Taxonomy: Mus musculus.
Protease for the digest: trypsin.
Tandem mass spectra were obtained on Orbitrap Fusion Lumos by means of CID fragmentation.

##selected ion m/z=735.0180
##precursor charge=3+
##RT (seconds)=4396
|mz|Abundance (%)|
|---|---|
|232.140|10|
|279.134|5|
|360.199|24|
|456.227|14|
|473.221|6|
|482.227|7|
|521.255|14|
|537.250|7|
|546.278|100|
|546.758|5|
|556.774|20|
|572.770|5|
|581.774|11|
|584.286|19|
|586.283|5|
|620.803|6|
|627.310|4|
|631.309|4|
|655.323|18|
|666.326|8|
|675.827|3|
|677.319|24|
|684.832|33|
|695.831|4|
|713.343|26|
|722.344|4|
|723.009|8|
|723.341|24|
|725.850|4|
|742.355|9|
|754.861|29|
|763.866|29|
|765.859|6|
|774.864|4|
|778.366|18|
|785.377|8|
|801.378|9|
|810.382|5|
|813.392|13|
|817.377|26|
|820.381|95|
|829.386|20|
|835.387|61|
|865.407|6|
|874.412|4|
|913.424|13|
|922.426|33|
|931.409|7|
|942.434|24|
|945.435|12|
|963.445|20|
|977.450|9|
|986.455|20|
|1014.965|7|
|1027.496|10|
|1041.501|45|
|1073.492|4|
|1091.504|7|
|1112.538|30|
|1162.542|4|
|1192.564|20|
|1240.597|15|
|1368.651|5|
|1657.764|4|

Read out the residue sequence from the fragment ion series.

The neutral mass is 2202.032 Da for the 3+ precursor at m/z 735.0180.

Reading the y ions from the C-terminus, with water plus a proton (19.018) as the start:
y2 232.140: +213.122 = a gap consistent with G + R, or N + V
y3 360.199: +128.059 = Q
y4 546.278: +186.079 = W
y5 677.319: +131.041 = M
y6 778.366: +101.047 = T
y7 835.387: +57.021 = G
y8 963.445: +128.058 = Q
y9 1091.504: +128.059 = Q
y10 1162.542: +71.038 = A
Taking the last y ion from MH+ leaves 1040.50 = an unresolved gap

b-ion series, N-terminus onward, starting at 1.007 (a proton):
b? 456.227: +455.220 = an unresolved gap
b? 584.286: +128.059 = Q
b? 655.323: +71.037 = A
b? 742.355: +87.032 = S
b? 813.392: +71.037 = A
b? 942.434: +129.042 = E
b? 1041.501: +99.067 = V
b? 1112.538: +71.037 = A
b? 1240.597: +128.059 = Q
b? 1368.651: +128.054 = Q
b? 1657.764: +289.113 = an unresolved gap

Putting the steps together: [455.220]QASAEVAQQGTMWQ[213.122]. This is not a full sequence.

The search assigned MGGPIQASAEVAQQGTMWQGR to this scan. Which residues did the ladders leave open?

MGGPI weighs 455.220, for the gap of 455.220.
GR weighs 213.123, for the gap of 213.122.
The peptide's calculated mass is 2202.031 Da.

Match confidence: near certain, 99%
Fragment annotation: {"232.140": "y2", "360.199": "y3", "546.278": "y4", "677.319": "y5", "778.366": "y6", "835.387": "y7", "963.445": "y8", "482.227": "y8²⁺", "1091.504": "y9", "1162.542": "y10", "581.774": "y10²⁺", "631.309": "y11²⁺", "695.831": "y12²⁺", "774.864": "y14²⁺", "810.382": "y15²⁺", "874.412": "y16²⁺", "456.227": "b5", "584.286": "b6", "655.323": "b7", "742.355": "b8", "813.392": "b9", "942.434": "b10", "1041.501": "b11", "1112.538": "b12", "1240.597": "b13", "1368.651": "b14", "1657.764": "b17", "817.377": "y7-H2O", "945.435": "y8-H2O", "473.221": "y8-H2O²⁺", "1073.492": "y9-H2O", "537.250": "y9-H2O²⁺", "572.770": "y10-H2O²⁺", "722.344": "y13-H2O²⁺", "765.859": "y14-H2O²⁺", "801.378": "y15-H2O²⁺", "865.407": "y16-H2O²⁺", "1027.496": "y20-H2O²⁺"}